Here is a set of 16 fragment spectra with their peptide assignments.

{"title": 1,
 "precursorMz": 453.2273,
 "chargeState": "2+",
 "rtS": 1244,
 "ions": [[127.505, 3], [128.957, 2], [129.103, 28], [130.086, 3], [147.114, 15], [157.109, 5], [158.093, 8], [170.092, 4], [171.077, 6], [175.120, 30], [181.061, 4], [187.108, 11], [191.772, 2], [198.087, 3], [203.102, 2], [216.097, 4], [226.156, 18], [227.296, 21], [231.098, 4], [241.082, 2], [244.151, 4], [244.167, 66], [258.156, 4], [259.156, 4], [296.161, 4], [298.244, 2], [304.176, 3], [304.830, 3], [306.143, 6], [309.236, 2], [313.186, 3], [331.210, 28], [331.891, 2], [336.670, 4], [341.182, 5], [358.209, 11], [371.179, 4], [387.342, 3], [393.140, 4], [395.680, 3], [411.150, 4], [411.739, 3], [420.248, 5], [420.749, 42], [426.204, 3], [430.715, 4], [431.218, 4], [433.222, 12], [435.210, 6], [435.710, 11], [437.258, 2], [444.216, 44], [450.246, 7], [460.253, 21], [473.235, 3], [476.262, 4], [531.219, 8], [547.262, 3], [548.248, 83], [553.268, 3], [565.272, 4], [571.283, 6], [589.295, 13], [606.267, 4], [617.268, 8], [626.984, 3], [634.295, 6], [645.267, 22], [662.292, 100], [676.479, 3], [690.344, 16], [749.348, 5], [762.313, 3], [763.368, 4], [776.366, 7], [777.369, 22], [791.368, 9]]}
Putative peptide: RFEDNPK
Match probability: 99%
Not ruled out: none
Monoisotopic mass: 904.4403 Da; Error: -0.3 ppm; Intensity explained: 46%
Fragment matches: 129.103 is y1-18 | 130.086 is y1-17 | 147.114 is y1 | 226.156 is y2-18 | 244.167 is y2 | 304.176 is b2 | 341.182 is y3-17 | 358.209 is y3 | 433.222 is b3 | 473.235 is y4 | 531.219 is b4-17 | 548.248 is b4 | 634.295 is a5 | 645.267 is b5-17 | 662.292 is b5 | 749.348 is y6

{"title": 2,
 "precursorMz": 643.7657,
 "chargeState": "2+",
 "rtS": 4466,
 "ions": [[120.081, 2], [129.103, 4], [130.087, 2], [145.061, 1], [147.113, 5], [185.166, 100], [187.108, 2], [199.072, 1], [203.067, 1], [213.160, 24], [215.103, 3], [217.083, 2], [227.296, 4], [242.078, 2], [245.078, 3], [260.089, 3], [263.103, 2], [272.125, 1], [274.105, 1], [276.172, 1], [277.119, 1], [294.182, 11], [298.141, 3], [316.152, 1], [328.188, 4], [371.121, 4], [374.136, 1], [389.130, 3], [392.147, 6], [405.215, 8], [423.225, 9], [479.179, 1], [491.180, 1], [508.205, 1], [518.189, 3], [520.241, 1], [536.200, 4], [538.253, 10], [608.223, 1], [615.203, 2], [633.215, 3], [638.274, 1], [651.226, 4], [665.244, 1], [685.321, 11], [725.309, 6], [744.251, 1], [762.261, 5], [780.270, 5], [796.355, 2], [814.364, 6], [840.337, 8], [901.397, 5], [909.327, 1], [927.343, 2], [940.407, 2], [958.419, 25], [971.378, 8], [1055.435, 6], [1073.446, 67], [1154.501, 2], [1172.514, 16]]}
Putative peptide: DSIMDSTVNC(+45.99)R
Match probability: 90%
Not ruled out: none
Monoisotopic mass: 1285.5101 Da; Error: +5.2 ppm; Intensity explained: 7%
Fragment matches: 203.067 is b2 | 298.141 is b3-18 | 316.152 is b3 | 638.274 is y5 | 725.309 is y6 | 840.337 is y7 | 971.378 is y8

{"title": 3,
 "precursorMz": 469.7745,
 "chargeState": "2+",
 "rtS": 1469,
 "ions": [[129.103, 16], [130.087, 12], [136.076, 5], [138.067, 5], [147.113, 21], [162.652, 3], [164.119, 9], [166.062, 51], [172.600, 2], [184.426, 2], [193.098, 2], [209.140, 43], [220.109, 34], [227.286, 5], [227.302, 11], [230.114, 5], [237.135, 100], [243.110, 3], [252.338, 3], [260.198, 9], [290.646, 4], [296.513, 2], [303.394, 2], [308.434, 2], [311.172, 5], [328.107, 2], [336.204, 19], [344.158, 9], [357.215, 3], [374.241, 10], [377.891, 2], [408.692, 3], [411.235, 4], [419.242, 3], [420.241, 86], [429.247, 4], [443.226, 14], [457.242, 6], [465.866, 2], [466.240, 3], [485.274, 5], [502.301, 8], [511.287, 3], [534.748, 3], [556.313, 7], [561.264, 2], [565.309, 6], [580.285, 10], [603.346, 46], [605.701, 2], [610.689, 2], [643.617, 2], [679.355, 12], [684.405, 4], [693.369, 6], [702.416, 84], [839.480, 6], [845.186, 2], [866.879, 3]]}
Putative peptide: VHVTQNIK
Match probability: 99%
Not ruled out: none
Monoisotopic mass: 937.5345 Da; Error: -0.1 ppm; Intensity explained: 73%
Fragment matches: 129.103 is y1-18 | 130.087 is y1-17 | 147.113 is y1 | 209.140 is a2 | 230.114 is TQ internal | 237.135 is b2 | 243.110 is QN internal | 260.198 is y2 | 336.204 is b3 | 344.158 is TQN internal | 357.215 is y3-17 | 374.241 is y3 | 411.235 is y7-18^2+ | 419.242 is b4-18 | 420.241 is y7^2+ | 443.226 is VTQN internal | 457.242 is TQNI internal | 466.240 is HVTQ internal | 485.274 is y4-17 | 502.301 is y4 | 565.309 is b5 | 603.346 is y5 | 679.355 is b6 | 684.405 is y6-18 | 702.416 is y6 | 839.480 is y7

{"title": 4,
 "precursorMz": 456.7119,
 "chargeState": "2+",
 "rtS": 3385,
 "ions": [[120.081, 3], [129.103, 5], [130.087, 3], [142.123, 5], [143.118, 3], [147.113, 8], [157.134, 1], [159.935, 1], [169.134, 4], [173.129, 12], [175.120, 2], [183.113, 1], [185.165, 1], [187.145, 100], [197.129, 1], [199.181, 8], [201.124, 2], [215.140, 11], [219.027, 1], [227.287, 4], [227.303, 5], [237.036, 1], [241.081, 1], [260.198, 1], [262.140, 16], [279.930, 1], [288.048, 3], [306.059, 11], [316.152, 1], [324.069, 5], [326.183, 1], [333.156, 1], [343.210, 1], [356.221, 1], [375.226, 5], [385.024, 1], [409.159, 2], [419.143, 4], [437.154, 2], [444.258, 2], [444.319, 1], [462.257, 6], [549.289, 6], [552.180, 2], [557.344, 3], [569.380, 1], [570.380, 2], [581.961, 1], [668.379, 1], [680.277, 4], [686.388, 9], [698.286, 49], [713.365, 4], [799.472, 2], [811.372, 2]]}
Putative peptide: TIC(+45.99)SSIDK
Match probability: 99%
Not ruled out: none
Monoisotopic mass: 911.4092 Da; Error: +0.0 ppm; Intensity explained: 75%
Fragment matches: 129.103 is y1-18 | 130.087 is y1-17 | 147.113 is y1 | 173.129 is SI-28 internal | 183.113 is SI-18 internal | 187.145 is a2 | 197.129 is b2-18 | 201.124 is SI internal | 215.140 is b2 | 219.027 is C(+45.99)S-18 internal | 237.036 is C(+45.99)S internal | 262.140 is y2 | 306.059 is C(+45.99)SS-18 internal | 316.152 is SID internal | 324.069 is C(+45.99)SS internal | 375.226 is y3 | 437.154 is IC(+45.99)SS internal | 462.257 is y4 | 549.289 is y5 | 680.277 is y6-18 | 698.286 is y6 | 811.372 is y7

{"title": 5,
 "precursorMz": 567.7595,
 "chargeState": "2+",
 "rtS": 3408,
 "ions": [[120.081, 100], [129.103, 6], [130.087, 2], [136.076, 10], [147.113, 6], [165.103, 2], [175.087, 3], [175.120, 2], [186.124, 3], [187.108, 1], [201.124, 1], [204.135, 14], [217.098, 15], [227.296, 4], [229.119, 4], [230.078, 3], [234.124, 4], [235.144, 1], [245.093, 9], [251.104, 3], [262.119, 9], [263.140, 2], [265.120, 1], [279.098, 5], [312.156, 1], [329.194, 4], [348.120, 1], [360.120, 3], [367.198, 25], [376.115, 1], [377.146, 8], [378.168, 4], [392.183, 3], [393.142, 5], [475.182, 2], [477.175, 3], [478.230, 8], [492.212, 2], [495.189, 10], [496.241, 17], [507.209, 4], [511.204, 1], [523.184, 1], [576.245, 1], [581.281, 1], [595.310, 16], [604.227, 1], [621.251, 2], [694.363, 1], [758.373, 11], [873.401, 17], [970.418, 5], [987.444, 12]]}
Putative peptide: FNDYVEYGK
Match probability: 99%
Not ruled out: none
Monoisotopic mass: 1133.5029 Da; Error: +1.3 ppm; Intensity explained: 85%
Fragment matches: 120.081 is imm F | 129.103 is y1-18 | 130.087 is y1-17 | 136.076 is imm Y | 147.113 is y1 | 186.124 is y2-18 | 187.108 is y2-17 | 201.124 is VE-28 internal | 204.135 is y2 | 229.119 is VE internal | 230.078 is ND internal | 234.124 is a2 | 235.144 is YV-28 internal | 245.093 is b2-17 | 251.104 is DY-28 internal | 262.119 is b2 | 263.140 is YV internal | 279.098 is DY internal | 360.120 is b3-17 | 367.198 is y3 | 377.146 is b3 | 378.168 is DYV internal | 392.183 is YVE internal | 393.142 is NDY internal | 478.230 is y4-18 | 492.212 is NDYV internal | 496.241 is y4 | 507.209 is DYVE internal | 523.184 is b4-17 | 595.310 is y5 | 758.373 is y6 | 873.401 is y7 | 970.418 is y8-17 | 987.444 is y8

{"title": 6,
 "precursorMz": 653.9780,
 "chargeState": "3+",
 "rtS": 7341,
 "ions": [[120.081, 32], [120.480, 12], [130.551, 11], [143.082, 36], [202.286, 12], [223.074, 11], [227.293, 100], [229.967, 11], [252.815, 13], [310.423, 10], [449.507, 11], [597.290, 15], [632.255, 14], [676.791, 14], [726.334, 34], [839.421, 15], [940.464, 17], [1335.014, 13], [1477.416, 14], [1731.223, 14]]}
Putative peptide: AAASTDDFLQTLEDFTSK
Match probability: 90%
Not ruled out: none
Monoisotopic mass: 1958.9109 Da; Error: +0.6 ppm; Intensity explained: 40%
Fragment matches: 120.081 is imm F | 143.082 is b2 | 597.290 is y5 | 632.255 is b7 | 726.334 is y6 | 839.421 is y7 | 940.464 is y8

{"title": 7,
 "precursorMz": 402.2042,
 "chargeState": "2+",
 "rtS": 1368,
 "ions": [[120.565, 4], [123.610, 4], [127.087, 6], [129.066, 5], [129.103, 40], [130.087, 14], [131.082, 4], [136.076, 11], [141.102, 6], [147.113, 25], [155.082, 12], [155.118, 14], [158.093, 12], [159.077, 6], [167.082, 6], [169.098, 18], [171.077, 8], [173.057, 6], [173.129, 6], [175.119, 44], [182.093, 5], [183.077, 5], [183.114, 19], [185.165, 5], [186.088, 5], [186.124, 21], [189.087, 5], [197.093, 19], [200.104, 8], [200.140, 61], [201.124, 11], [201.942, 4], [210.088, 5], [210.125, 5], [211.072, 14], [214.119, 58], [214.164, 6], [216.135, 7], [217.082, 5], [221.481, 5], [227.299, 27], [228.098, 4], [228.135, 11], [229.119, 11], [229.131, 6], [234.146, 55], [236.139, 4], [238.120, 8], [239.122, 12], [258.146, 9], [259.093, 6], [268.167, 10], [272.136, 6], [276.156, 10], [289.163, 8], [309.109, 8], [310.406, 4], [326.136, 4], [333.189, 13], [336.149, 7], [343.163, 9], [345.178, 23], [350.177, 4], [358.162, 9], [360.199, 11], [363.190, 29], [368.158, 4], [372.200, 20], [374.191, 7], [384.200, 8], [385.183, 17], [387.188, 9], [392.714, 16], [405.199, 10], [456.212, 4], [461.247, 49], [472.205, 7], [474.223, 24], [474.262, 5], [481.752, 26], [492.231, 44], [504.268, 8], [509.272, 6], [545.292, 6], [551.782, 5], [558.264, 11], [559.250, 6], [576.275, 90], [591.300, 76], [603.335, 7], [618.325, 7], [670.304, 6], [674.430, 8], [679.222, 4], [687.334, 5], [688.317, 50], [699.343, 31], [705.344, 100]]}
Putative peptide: NLDTANR
Match probability: 98%
Not ruled out: none
Monoisotopic mass: 802.3933 Da; Error: +0.6 ppm; Intensity explained: 22%
Fragment matches: 158.093 is y1-17 | 175.119 is y1 | 200.140 is a2 | 210.125 is b2-18 | 228.135 is b2 | 272.136 is y2-17 | 289.163 is y2 | 326.136 is b3-17 | 343.163 is b3 | 360.199 is y3 | 461.247 is y4 | 558.264 is y5-18 | 559.250 is y5-17 | 576.275 is y5

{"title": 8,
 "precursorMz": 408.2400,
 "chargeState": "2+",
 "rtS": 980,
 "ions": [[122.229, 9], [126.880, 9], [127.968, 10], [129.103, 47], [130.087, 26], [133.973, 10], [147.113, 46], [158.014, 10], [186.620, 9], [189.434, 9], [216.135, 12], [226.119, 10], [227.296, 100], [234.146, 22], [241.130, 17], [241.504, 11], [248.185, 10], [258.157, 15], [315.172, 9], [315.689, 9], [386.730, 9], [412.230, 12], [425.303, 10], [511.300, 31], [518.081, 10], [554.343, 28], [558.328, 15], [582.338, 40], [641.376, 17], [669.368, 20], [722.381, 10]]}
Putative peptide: TRPGVASK
Match probability: 99%
Not ruled out: none
Monoisotopic mass: 814.4661 Da; Error: -0.8 ppm; Intensity explained: 58%
Fragment matches: 129.103 is y1-18 | 130.087 is y1-17 | 147.113 is y1 | 216.135 is y2-18 | 234.146 is y2 | 241.130 is b2-17 | 258.157 is b2 | 412.230 is b4 | 511.300 is b5 | 554.343 is a6 | 558.328 is y6 | 582.338 is b6 | 641.376 is a7 | 669.368 is b7

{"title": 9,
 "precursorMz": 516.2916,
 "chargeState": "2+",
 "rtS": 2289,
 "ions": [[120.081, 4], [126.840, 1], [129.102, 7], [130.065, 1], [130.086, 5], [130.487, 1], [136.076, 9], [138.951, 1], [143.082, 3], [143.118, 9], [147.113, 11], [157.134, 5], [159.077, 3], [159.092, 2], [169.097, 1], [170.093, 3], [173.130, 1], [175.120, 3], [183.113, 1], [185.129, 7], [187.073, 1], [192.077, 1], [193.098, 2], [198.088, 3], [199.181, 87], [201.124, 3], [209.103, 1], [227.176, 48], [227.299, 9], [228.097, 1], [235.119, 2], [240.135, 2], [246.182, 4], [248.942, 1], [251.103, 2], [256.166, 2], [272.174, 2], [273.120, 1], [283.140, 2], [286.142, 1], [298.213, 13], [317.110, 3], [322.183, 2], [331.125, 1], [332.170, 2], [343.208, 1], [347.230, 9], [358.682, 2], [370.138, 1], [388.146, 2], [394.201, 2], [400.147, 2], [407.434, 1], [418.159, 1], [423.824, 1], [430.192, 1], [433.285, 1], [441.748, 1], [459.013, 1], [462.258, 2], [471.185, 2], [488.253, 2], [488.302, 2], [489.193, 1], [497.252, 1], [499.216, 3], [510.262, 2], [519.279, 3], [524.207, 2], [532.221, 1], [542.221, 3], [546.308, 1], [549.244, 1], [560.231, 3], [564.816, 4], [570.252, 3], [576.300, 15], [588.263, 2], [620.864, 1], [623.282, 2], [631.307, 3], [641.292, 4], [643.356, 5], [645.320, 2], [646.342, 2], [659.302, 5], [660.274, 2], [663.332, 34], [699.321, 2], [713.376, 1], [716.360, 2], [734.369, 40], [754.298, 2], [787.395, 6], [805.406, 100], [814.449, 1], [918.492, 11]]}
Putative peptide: LLAASGGDTVK
Match probability: 99%
Not ruled out: none
Monoisotopic mass: 1030.5659 Da; Error: +2.7 ppm; Intensity explained: 75%
Fragment matches: 129.102 is y1-18 | 130.086 is y1-17 | 143.082 is AA internal | 147.113 is y1 | 157.134 is LA-28 internal | 159.077 is AS internal | 173.130 is TV-28 internal | 183.113 is TV-18 internal | 185.129 is LA internal | 199.181 is a2 | 201.124 is TV internal | 227.176 is b2 | 246.182 is y2 | 256.166 is LAA internal | 273.120 is ASGG internal | 298.213 is b3 | 317.110 is SGGD internal | 331.125 is GGDT internal | 332.170 is y7^2+ | 347.230 is y3 | 358.682 is y8-18^2+ | 394.201 is y9-18^2+ | 462.258 is y4 | 519.279 is y5 | 576.300 is y6 | 645.320 is y7-18 | 663.332 is y7 | 716.360 is y8-18 | 734.369 is y8 | 787.395 is y9-18 | 805.406 is y9 | 918.492 is y10

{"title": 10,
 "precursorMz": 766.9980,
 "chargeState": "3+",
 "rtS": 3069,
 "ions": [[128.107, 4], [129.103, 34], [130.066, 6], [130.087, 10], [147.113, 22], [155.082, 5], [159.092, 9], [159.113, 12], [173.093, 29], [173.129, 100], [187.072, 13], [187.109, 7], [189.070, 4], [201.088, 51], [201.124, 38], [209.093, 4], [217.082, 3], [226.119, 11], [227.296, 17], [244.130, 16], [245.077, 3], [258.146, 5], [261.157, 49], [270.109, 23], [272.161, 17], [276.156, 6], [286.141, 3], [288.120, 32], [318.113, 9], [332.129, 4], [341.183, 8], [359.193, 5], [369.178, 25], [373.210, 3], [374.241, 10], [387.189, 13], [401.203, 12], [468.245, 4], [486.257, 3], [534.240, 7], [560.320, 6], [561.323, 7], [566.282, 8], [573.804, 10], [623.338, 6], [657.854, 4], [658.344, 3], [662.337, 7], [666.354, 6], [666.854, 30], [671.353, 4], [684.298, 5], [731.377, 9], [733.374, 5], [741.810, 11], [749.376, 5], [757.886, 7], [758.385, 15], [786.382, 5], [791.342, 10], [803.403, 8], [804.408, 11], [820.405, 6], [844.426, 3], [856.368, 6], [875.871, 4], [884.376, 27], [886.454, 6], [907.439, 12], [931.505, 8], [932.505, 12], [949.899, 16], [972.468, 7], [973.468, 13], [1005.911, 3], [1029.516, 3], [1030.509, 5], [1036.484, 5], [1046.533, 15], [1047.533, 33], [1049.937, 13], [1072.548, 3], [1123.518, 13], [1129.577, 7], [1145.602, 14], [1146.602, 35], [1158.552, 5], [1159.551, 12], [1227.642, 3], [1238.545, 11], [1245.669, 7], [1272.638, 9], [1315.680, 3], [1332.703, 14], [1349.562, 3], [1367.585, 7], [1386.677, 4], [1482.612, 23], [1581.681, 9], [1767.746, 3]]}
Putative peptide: SIAEMGEVDEDSESSAKEEEK
Match probability: 99%
Not ruled out: none
Monoisotopic mass: 2297.9693 Da; Error: +1.2 ppm; Intensity explained: 40%
Fragment matches: 129.103 is y1-18 | 130.087 is y1-17 | 147.113 is y1 | 173.129 is a2 | 201.124 is b2 | 258.146 is y2-18 | 272.161 is b3 | 276.156 is y2 | 286.141 is GEV internal | 318.113 is EMG internal | 332.129 is AEM internal | 373.210 is a4 | 387.189 is y3-18 | 401.203 is b4 | 534.240 is y4 | 662.337 is y5 | 684.298 is y12^2+ | 733.374 is y6 | 741.810 is y13^2+ | 791.342 is y14^2+ | 820.405 is y7 | 875.871 is y16-17^2+ | 884.376 is y16^2+ | 907.439 is y8 | 949.899 is y17^2+ | 1005.911 is y18-17^2+ | 1036.484 is y9 | 1049.937 is y19^2+ | 1123.518 is y10 | 1238.545 is y11 | 1349.562 is y12-18 | 1367.585 is y12 | 1482.612 is y13 | 1581.681 is y14 | 1767.746 is y16

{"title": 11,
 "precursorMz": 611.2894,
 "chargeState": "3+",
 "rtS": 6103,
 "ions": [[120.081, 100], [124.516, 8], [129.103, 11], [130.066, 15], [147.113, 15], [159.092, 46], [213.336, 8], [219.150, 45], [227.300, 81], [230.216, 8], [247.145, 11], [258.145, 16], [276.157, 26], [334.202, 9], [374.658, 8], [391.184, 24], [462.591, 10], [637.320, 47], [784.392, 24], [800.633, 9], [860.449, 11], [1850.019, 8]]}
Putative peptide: FVSPTSENWFFVDEK
Match probability: 90%
Not ruled out: none
Monoisotopic mass: 1830.8465 Da; Error: -0.1 ppm; Intensity explained: 68%
Fragment matches: 120.081 is imm F | 129.103 is y1-18 | 147.113 is y1 | 159.092 is imm W | 219.150 is a2 | 247.145 is b2 | 258.145 is y2-18 | 276.157 is y2 | 391.184 is y3 | 637.320 is y5 | 784.392 is y6

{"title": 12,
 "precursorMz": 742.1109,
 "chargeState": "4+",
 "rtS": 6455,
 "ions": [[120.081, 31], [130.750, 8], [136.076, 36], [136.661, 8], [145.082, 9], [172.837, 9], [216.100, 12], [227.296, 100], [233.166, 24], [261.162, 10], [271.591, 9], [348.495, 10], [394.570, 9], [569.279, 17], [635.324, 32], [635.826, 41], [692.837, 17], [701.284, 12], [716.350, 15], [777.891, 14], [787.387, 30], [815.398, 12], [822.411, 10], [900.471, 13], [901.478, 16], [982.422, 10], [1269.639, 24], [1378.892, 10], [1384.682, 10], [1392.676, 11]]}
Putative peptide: FIQDVETYLSQSGLDPNSALAFHQER
Match probability: 90%
Not ruled out: none
Monoisotopic mass: 2964.4254 Da; Error: -3.7 ppm; Intensity explained: 58%
Fragment matches: 120.081 is imm F | 136.076 is imm Y | 216.100 is SQ internal | 233.166 is a2 | 261.162 is b2 | 569.279 is y4 | 635.324 is y11^2+ | 635.826 is y11^2+ M+1 | 692.837 is y12^2+ | 716.350 is y5 | 777.891 is y14^2+ | 787.387 is y6 | 815.398 is b7-18 | 900.471 is y7 | 1269.639 is y11

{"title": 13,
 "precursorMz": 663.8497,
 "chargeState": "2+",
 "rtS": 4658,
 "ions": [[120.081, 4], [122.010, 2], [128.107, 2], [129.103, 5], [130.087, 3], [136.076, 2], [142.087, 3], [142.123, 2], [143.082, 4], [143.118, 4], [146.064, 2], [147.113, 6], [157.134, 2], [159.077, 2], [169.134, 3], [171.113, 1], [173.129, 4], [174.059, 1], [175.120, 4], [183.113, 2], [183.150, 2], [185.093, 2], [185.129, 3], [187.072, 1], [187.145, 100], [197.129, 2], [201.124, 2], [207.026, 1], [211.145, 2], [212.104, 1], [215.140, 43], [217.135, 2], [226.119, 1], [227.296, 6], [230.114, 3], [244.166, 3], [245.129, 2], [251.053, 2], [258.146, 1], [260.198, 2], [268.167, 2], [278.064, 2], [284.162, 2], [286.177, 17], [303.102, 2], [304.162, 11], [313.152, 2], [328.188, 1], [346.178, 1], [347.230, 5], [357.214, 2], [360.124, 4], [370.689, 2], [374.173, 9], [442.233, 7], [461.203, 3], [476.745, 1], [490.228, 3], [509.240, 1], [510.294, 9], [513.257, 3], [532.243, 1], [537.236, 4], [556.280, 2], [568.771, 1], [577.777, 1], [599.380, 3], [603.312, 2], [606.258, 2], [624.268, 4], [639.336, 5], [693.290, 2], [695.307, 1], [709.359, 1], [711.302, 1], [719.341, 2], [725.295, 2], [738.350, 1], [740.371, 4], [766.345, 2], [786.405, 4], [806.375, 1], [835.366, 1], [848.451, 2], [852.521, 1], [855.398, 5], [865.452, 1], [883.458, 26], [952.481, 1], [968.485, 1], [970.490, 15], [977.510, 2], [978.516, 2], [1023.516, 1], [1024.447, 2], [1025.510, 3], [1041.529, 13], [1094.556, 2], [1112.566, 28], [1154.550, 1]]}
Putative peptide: TLAASPFEYSIK
Match probability: 99%
Not ruled out: none
Monoisotopic mass: 1325.6867 Da; Error: -1.4 ppm; Intensity explained: 74%
Fragment matches: 120.081 is imm F | 129.103 is y1-18 | 130.087 is y1-17 | 136.076 is imm Y | 143.082 is AA internal | 147.113 is y1 | 157.134 is LA-28 internal | 159.077 is AS internal | 173.129 is SI-28 internal | 183.113 is SI-18 internal | 185.093 is SP internal | 185.129 is LA internal | 187.145 is a2 | 197.129 is b2-18 | 201.124 is SI internal | 212.104 is AAS-18 internal | 215.140 is b2 | 217.135 is PF-28 internal | 230.114 is AAS internal | 245.129 is PF internal | 260.198 is y2 | 268.167 is b3-18 | 286.177 is b3 | 347.230 is y3 | 357.214 is b4 | 374.173 is PFE internal | 442.233 is y7^2+ | 461.203 is SPFE internal | 476.745 is y8-18^2+ | 510.294 is y4 | 537.236 is PFEY internal | 624.268 is PFEYS internal | 639.336 is y5 | 786.405 is y6 | 865.452 is y7-18 | 883.458 is y7 | 952.481 is y8-18 | 970.490 is y8 | 1023.516 is y9-18 | 1041.529 is y9 | 1094.556 is y10-18 | 1112.566 is y10

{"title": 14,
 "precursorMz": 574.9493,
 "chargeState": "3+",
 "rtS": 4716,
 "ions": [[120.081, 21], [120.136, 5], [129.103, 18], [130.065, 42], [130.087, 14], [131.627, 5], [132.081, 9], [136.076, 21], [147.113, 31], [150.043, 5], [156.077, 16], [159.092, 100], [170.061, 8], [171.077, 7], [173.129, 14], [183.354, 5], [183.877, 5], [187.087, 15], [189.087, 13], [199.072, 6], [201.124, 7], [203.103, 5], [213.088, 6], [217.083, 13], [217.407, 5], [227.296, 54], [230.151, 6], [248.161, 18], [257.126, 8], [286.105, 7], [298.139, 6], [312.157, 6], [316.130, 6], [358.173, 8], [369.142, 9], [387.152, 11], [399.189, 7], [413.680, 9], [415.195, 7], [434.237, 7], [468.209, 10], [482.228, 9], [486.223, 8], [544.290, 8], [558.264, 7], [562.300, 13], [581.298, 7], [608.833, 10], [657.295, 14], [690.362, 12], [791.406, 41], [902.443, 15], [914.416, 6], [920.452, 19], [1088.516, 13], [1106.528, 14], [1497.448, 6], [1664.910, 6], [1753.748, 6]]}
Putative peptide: ISESTVWETQQWTK
Match probability: 99%
Not ruled out: none
Monoisotopic mass: 1721.8261 Da; Error: +0.0 ppm; Intensity explained: 54%
Fragment matches: 129.103 is y1-18 | 130.087 is y1-17 | 147.113 is y1 | 159.092 is imm W | 171.077 is ST-18 internal | 173.129 is a2 | 189.087 is ST internal | 199.072 is SE-18 internal | 201.124 is b2 | 217.083 is SE internal | 230.151 is y2-18 | 248.161 is y2 | 257.126 is QQ internal | 312.157 is b3-18 | 316.130 is WE internal | 358.173 is TQQ internal | 399.189 is b4-18 | 434.237 is y3 | 544.290 is y4-18 | 562.300 is y4 | 690.362 is y5 | 791.406 is y6 | 902.443 is y7-18 | 920.452 is y7 | 1088.516 is y8-18 | 1106.528 is y8

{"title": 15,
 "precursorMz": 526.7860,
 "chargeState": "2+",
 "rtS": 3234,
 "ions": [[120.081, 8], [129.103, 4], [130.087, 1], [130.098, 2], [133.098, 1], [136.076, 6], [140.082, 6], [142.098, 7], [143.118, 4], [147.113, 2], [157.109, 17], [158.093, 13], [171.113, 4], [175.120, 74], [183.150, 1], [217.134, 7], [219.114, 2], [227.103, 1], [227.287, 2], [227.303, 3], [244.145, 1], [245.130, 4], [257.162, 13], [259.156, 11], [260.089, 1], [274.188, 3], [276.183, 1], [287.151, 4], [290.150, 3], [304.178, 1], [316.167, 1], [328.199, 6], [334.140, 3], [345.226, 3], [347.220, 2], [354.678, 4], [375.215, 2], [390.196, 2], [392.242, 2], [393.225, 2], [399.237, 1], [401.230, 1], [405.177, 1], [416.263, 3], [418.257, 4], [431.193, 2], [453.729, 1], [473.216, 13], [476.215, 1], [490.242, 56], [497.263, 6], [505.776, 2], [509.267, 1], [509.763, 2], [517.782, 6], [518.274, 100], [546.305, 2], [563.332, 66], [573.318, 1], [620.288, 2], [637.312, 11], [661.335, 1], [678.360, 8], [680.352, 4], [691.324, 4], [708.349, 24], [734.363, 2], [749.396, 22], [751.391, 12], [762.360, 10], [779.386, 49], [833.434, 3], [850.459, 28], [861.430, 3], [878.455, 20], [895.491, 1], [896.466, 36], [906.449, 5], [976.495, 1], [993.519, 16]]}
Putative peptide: RFADFAAVR
Match probability: 99%
Not ruled out: none
Monoisotopic mass: 1051.5563 Da; Error: +1.1 ppm; Intensity explained: 85%; Source protein: Phragmoplastin DRP1C (DRP1C, Q8LF21)
Fragment matches: 120.081 is imm F | 143.118 is AV-28 internal | 157.109 is y1-18 | 158.093 is y1-17 | 171.113 is AV internal | 175.120 is y1 | 219.114 is FA internal | 257.162 is y2-17 | 274.188 is y2 | 276.183 is a2 | 287.151 is b2-17 | 290.150 is FAA internal | 304.178 is b2 | 328.199 is y3-17 | 334.140 is FAD internal | 345.226 is y3 | 347.220 is a3 | 354.678 is b6^2+ | 375.215 is b3 | 390.196 is b7^2+ | 399.237 is y4-17 | 405.177 is ADFA internal | 416.263 is y4 | 473.216 is b4-17 | 490.242 is b4 | 517.782 is prec-18^2+ | 518.274 is prec-17^2+ | 546.305 is y5-17 | 563.332 is y5 | 620.288 is b5-17 | 637.312 is b5 | 661.335 is y6-17 | 678.360 is y6 | 680.352 is a6 | 691.324 is b6-17 | 708.349 is b6 | 749.396 is y7 | 751.391 is a7 | 762.360 is b7-17 | 779.386 is b7 | 850.459 is a8 | 861.430 is b8-17 | 878.455 is b8 | 896.466 is y8

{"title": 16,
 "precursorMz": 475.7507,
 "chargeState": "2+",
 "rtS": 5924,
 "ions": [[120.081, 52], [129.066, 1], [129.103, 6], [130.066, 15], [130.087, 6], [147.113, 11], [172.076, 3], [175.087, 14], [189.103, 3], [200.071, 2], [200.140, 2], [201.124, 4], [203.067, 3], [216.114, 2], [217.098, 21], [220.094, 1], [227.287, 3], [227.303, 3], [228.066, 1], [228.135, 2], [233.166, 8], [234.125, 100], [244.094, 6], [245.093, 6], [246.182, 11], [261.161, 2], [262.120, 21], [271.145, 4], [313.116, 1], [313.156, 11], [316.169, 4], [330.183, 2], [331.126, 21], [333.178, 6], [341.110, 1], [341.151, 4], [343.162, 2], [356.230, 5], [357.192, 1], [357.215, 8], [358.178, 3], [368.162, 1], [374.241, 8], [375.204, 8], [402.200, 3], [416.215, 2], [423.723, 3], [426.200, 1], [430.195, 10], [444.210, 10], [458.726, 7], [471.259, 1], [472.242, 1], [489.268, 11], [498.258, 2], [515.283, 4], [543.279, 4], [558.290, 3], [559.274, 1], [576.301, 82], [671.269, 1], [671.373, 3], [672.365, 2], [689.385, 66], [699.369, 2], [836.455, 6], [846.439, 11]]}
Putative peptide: NFISDQVK
Match probability: 99%
Not ruled out: none
Monoisotopic mass: 949.4869 Da; Error: -0.1 ppm; Intensity explained: 77%
Fragment matches: 120.081 is imm F | 129.103 is y1-18 | 130.087 is y1-17 | 147.113 is y1 | 200.140 is QV-28 internal | 201.124 is IS internal | 203.067 is SD internal | 228.135 is QV internal | 233.166 is FI-28 internal | 234.125 is a2 | 244.094 is DQ internal | 245.093 is b2-17 | 246.182 is y2 | 261.161 is FI internal | 262.120 is b2 | 313.116 is SDQ-18 internal | 331.126 is SDQ internal | 343.162 is DQV internal | 356.230 is y3-18 | 357.192 is b3-18 | 357.215 is y3-17 | 358.178 is b3-17 | 374.241 is y3 | 375.204 is b3 | 430.195 is SDQV internal | 444.210 is ISDQ internal | 471.259 is y4-18 | 472.242 is y4-17 | 489.268 is y4 | 558.290 is y5-18 | 559.274 is y5-17 | 576.301 is y5 | 671.373 is y6-18 | 672.365 is y6-17 | 689.385 is y6 | 836.455 is y7

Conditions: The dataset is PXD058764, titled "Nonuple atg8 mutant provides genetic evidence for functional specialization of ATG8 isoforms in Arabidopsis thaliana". Sample source (organism): Arabidopsis thaliana. Sample conditions: strain: Col-0; material: seedlings, 7-day-old; extract: streptavidin pull-down of biotinylated proteins, on-bead trypsin digest. The proteins were cleaved with trypsin. Instrument: Orbitrap Exploris 480, HCD.